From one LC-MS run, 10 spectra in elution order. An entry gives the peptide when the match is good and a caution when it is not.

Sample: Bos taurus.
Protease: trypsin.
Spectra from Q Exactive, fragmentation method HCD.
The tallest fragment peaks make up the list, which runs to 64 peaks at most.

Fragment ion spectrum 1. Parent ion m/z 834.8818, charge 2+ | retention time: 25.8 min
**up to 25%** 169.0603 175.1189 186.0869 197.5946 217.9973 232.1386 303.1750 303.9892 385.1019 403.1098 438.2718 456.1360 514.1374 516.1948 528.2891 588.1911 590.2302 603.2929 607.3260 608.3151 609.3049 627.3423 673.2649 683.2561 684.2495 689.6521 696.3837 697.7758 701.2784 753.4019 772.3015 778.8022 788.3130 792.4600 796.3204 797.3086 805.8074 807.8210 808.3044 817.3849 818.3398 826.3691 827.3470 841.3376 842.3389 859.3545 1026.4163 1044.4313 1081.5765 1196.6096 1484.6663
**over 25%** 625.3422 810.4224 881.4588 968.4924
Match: GQN(deam)GDDLSAGGAPPQQR
Confidence: fairly confident
Modifications: deamidation on N3; Elemental formula: C66H105N23O28; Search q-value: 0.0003; Residues the ladder does not order: G1-Q2, N3-D5, P14-Q15
Peak identities: {"y1": 175.1189, "y2": 303.1750, "y4": 528.2891, "y5": 625.3422, "y6": 696.3837, "y7": 753.4019, "y8": 810.4224, "y9": 881.4588, "y10": 968.4924, "y11": 1081.5765, "y12": 1196.6096, "b2": 186.0869, "b6": 588.1911, "b7": 701.2784, "b8": 788.3130, "b9": 859.3545, "b12": 1044.4313, "y5-NH3": 608.3151, "b2-NH3": 169.0603, "b5-NH3": 456.1360, "b7-H2O": 683.2561, "b7-NH3": 684.2495, "b9-H2O": 841.3376, "b12-H2O": 1026.4163, "precursor-NH3(2+)": 826.3691, "int N(deam)GDD": 403.1098}

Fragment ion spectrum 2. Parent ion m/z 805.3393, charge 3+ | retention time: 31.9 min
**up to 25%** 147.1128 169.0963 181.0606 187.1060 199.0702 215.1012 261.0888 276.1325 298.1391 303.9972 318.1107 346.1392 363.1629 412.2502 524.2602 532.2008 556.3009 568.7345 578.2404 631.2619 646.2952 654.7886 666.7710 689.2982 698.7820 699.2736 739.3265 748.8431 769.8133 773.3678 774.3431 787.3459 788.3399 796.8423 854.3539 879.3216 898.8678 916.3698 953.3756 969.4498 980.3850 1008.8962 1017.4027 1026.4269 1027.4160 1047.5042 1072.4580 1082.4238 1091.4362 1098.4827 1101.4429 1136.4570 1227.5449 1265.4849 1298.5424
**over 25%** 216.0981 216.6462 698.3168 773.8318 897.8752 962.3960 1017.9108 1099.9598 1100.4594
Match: SQFQESDDADEDYGRDSGPPAK
Confidence: confident
Modifications: none; Elemental formula: C99H144N28O43; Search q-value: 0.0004; Residues the ladder does not order: S1-Q2, A9-D10, E11-D12, Y13-D16, S17-G18, P19-A21
Peak identities: {"y1": 147.1128, "y4": 412.2502, "y6": 556.3009, "y10": 1047.5042, "y10(2+)": 524.2602, "y12(2+)": 646.2952, "y14(2+)": 739.3265, "y15(2+)": 796.8423, "y16(2+)": 854.3539, "y17(2+)": 897.8752, "y18(2+)": 962.3960, "y19(2+)": 1026.4269, "y20(2+)": 1099.9598, "b2": 216.0981, "b3": 363.1629, "y15-NH3(2+)": 788.3399, "y18-H2O(2+)": 953.3756, "y19-H2O(2+)": 1017.4027, "y19-NH3(2+)": 1017.9108, "y20-NH3(2+)": 1091.4362, "b2-NH3": 199.0702, "b3-NH3": 346.1392, "b6-H2O": 689.2982, "int PA": 169.0963, "int QF": 276.1325, "y20(2+) iso1": 1100.4594}

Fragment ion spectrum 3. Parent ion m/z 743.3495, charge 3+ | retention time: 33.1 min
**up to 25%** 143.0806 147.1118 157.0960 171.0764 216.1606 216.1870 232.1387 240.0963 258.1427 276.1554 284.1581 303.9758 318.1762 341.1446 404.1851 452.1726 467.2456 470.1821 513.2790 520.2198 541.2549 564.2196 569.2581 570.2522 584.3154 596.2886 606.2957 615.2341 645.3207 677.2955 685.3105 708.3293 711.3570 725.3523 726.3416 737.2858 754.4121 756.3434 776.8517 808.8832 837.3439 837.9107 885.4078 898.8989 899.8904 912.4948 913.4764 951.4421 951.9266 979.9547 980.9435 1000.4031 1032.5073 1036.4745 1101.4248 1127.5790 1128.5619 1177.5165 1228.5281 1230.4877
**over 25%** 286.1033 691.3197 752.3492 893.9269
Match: GVP(ox)GDP(ox)GLP(ox)GRP(ox)GTTIGDEDEK
Confidence: tentative
Peak identities: {"y1": 147.1118, "y2": 276.1554, "y4": 520.2198, "y11": 1177.5165, "y14(2+)": 752.3492, "y15(2+)": 808.8832, "y17(2+)": 893.9269, "y18(2+)": 951.4421, "y19(2+)": 979.9547, "y20(2+)": 1036.4745, "y20(3+)": 691.3197, "b2": 157.0960, "b8": 725.3523, "y2-H2O": 258.1427, "y17-NH3(2+)": 885.4078, "int P(ox)GL": 284.1581, "int P(ox)GD": 286.1033, "int P(ox)GDP(ox)GL": 569.2581}

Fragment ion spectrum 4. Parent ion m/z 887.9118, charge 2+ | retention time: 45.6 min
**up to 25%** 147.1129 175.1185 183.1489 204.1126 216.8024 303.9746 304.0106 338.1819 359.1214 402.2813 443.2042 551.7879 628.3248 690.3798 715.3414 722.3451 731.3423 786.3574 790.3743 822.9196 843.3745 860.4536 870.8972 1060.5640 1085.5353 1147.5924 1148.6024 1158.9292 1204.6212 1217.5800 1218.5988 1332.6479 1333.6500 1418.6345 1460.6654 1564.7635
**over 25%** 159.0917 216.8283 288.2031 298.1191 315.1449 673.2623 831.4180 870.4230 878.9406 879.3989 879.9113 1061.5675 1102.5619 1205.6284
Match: WQQDDPQSSWDRVK
Confidence: fairly confident
Modifications: none; Elemental formula: C77H111N23O26; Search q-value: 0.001; Residues the ladder does not order: W1-Q2, P6-D11, R12-V13
Peak identities: {"y1": 147.1129, "y3": 402.2813, "y9": 1102.5619, "y9(2+)": 551.7879, "y10": 1217.5800, "y12": 1460.6654, "b2": 315.1449, "b3": 443.2042, "b5": 673.2623, "y9-NH3": 1085.5353, "y13-NH3(2+)": 786.3574, "b2-NH3": 298.1191, "precursor-NH3(2+)": 879.3989, "int QDD": 359.1214, "W immonium": 159.0917}

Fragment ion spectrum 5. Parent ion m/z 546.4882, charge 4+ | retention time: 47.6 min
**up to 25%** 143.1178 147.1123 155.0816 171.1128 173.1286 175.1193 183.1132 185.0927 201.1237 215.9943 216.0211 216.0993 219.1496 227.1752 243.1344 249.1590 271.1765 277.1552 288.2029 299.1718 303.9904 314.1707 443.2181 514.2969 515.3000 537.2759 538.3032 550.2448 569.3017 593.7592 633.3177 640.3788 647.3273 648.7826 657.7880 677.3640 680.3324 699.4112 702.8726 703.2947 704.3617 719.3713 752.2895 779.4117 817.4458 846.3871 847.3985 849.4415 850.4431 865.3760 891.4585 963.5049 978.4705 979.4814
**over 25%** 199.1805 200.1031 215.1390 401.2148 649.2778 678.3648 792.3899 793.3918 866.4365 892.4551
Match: no peptide assigned

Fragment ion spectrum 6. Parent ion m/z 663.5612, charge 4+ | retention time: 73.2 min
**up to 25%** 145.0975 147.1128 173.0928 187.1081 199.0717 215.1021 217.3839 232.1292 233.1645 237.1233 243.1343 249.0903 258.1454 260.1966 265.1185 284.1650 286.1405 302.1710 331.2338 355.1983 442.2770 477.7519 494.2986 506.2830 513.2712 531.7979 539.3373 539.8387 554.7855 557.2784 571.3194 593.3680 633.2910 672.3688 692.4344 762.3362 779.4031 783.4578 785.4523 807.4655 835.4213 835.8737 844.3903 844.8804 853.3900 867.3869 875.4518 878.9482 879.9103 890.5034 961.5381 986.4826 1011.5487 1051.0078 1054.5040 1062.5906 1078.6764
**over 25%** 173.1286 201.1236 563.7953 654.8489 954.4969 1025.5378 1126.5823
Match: DGITYEDTAQSYGHDTIGMVVIHK as its M+1 isotope
Confidence: doubtful
Other candidates: DGITYEDTAQ(deam)SYGHDTIGMVVIHK (doubtful)
Either deamidation, or the instrument picked a heavier isotope.
Peak identities for the leading candidate: {"y1": 147.1128, "y7": 783.4578, "y18(2+)": 986.4826, "y19(2+)": 1051.0078, "b3": 286.1405, "a3": 258.1454}

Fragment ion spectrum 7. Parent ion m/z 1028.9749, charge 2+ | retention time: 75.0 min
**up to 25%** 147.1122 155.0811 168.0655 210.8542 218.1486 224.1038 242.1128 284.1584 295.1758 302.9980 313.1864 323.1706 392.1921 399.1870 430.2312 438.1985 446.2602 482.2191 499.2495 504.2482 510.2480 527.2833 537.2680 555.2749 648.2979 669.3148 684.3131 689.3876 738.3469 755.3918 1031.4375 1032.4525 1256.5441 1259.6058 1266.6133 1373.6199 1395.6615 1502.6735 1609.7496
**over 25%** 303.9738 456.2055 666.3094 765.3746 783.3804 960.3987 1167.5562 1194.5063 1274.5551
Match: GPSVDVEVP(ox)DVDLEC(cam)PDAK
Confidence: leaning
Peak identities: {"y1": 147.1122, "y2": 218.1486, "y4": 430.2312, "y11": 1274.5551, "y12": 1373.6199, "y13": 1502.6735, "b2": 155.0811, "b3": 242.1128, "b5": 456.2055, "b6": 555.2749, "b7": 684.3131, "b8": 783.3804, "y11-H2O": 1256.5441, "b3-H2O": 224.1038, "b4-H2O": 323.1706, "b5-H2O": 438.1985, "b6-H2O": 537.2680, "b7-H2O": 666.3094, "b8-H2O": 765.3746, "a6": 527.2833, "a8": 755.3918, "int PSV": 284.1584, "int PSVD": 399.1870}

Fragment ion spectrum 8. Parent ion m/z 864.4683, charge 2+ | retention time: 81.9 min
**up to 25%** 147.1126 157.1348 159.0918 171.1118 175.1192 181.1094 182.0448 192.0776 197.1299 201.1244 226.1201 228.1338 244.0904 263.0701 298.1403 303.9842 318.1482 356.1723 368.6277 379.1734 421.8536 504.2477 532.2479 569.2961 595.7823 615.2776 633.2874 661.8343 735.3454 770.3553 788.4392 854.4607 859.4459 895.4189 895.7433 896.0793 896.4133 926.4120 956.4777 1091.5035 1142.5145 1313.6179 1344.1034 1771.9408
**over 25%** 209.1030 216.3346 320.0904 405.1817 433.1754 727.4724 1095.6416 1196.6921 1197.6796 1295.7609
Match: DM(ox)GLVTPEAAPLGTVIK
Confidence: fairly confident
Modifications: oxidation on M2; Elemental formula: C76H130N18O25S; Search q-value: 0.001; Residues the ladder does not order: D1-M2, P7-A10, P11-I16
Peak identities: {"y1": 147.1126, "y7": 727.4724, "y11": 1095.6416, "y12": 1196.6921, "y13": 1295.7609, "b2": 263.0701, "b3": 320.0904, "b4": 433.1754, "b5": 532.2479, "b6": 633.2874, "b6-CH4SO": 569.2961, "b6-H2O": 615.2776, "a4": 405.1817, "a5": 504.2477, "int PEA": 298.1403, "int M(ox)GL": 318.1482}

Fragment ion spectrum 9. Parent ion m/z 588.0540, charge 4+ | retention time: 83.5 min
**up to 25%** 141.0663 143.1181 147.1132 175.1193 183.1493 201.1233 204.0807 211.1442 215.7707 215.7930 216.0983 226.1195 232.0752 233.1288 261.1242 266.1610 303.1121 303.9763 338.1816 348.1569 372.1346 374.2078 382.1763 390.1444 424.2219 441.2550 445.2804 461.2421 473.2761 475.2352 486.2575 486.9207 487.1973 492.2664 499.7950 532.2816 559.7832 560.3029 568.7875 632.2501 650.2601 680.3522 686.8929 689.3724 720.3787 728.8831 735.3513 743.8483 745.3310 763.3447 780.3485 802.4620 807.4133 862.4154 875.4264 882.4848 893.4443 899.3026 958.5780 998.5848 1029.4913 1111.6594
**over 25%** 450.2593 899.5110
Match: unknown

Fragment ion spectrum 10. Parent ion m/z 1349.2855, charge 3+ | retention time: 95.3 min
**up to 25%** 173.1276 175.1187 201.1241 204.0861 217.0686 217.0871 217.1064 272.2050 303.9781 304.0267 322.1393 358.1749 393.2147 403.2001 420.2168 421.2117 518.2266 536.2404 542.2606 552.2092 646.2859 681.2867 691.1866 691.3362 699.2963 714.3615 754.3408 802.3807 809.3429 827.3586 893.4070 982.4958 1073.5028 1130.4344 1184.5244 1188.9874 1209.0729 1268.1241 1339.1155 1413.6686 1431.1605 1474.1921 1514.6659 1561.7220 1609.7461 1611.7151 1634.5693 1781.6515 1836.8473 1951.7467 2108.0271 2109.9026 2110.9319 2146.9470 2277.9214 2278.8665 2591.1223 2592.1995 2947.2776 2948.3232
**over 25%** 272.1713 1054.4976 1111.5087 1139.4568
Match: SLYDGYQPPYPSPYPPDPGPAPHYYQDVYGLYDPR as its M+1 isotope
Confidence: fairly confident
Modifications: none; Elemental formula: C192H254N42O56; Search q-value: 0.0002; Residues the ladder does not order: S1-L2, Y3-G5, P8-Y10, P11-S12, P13-Y14, P15-D17, P18-A21, P22-Q26, V28-D33
Peak identities: {"y1": 175.1187, "y2": 272.1713, "y8": 982.4958, "y14(2+)": 893.4070, "y18(2+)": 1054.4976, "y21(2+)": 1209.0729, "y23(2+)": 1339.1155, "y25(2+)": 1431.1605, "y28(2+)": 1609.7461, "b2": 201.1241, "b5": 536.2404, "b6": 699.2963, "b7": 827.3586, "b10": 1184.5244, "b26": 2948.3232, "b5-H2O": 518.2266, "b6-H2O": 681.2867, "b7-H2O": 809.3429, "b14-NH3": 1611.7151, "a2": 173.1276, "int PPY": 358.1749, "int PPYPS": 542.2606}